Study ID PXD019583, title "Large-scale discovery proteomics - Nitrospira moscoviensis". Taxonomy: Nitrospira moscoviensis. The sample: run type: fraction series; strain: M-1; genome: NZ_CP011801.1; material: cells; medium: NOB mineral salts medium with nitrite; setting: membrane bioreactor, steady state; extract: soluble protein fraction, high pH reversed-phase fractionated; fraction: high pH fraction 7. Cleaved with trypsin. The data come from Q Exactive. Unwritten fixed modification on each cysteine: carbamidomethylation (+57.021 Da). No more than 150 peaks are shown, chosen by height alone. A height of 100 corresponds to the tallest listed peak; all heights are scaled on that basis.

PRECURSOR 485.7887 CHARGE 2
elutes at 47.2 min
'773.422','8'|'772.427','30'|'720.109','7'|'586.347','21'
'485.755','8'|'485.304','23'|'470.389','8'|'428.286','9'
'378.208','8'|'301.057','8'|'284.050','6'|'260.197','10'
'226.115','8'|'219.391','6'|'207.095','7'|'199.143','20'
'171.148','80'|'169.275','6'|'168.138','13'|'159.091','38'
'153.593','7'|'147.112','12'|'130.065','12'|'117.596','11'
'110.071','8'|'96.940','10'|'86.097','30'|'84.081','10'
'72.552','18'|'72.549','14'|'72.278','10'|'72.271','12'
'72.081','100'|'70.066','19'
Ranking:
* VVWTGPALK (0.99)
Mods: none | Theoretical neutral mass: 969.5648 Da | Error: -2.0 ppm | Share of listed intensity explained: 65% | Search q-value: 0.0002 | Source protein: Plasmid stabilization system (NITMOv2_1312, A0A0K2G9X1) | Position in protein: 4-12 | Order not shown by the fragments: T4-G5, P6-A7
Annotation: imm P at 70.066, imm V at 72.081, imm K-NH3 at 84.081, imm L/I at 86.097, y1+ at 147.112, imm W at 159.091, a2+ at 171.148, b2+ at 199.143, y2+ at 260.197, y7-NH3++ at 378.208, y4+ at 428.286, y6+ at 586.347, y7+ at 772.427